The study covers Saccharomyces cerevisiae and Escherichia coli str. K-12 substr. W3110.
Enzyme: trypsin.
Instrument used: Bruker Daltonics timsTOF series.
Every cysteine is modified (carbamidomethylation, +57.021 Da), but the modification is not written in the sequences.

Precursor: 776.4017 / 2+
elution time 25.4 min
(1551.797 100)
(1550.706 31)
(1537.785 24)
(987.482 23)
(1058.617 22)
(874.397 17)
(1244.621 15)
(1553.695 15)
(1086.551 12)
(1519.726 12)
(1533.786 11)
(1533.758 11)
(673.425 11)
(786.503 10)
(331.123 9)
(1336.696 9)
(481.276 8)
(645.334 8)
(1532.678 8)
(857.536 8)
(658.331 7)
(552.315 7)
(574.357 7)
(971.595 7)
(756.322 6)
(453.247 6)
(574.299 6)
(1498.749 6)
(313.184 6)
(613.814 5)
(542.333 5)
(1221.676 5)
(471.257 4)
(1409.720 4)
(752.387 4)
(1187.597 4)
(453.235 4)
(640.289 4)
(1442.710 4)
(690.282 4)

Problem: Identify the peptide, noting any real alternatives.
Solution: SQDYSNAIVEAVKK 0.99

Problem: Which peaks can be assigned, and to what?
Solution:
ion	m/z
b3	331.123
y5	574.357
y6	673.425
y7	786.503
y8	857.536
y9	971.595
y10	1058.617
y11	1221.676
y12	1336.696
p	1551.797